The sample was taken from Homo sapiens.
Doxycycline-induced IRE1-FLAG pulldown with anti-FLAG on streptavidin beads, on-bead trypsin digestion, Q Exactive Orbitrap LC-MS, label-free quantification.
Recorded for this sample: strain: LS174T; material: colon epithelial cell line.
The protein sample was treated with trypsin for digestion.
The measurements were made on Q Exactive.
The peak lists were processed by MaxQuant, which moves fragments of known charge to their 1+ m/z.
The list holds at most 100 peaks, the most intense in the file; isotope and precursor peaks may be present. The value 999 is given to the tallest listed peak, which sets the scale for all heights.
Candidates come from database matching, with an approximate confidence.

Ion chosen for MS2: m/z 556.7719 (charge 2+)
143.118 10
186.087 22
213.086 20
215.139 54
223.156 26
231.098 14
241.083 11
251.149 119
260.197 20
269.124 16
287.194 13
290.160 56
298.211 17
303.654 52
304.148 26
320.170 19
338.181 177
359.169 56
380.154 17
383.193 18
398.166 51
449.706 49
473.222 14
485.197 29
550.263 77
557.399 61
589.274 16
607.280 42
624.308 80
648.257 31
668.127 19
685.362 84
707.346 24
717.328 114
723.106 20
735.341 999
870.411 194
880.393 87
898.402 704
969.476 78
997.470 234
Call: HLSPDGQYVP
Confidence in the match: very high
Modifications: none | Chemical formula: C50H73N13O16 | Theoretical neutral mass: 1111.5298 Da | Error: -0.5 ppm | Matched intensity: 85% | Bonds covered: 7 of 9 | Source protein: Anterior gradient protein 2 homolog (AGR2, O95994) | Measured neutral mass: 1111.529 Da | Stretches of unproven order: H1-L2, P4-D5
Assignments:
  186.087 GQ internal
  213.086 PD internal
  215.139 y2
  223.156 a2
  251.149 b2
  304.148 b6 2+
  320.170 b3-H2O
  338.181 b3
  359.169 b7-H2O 2+
  398.166 PDGQ internal
  449.706 b8 2+
  550.263 b5
  589.274 b6-H2O
  607.280 b6
  707.346 a7
  717.328 b7-H2O
  735.341 b7
  870.411 a8
  880.393 b8-H2O
  898.402 b8
  969.476 a9
  997.470 b9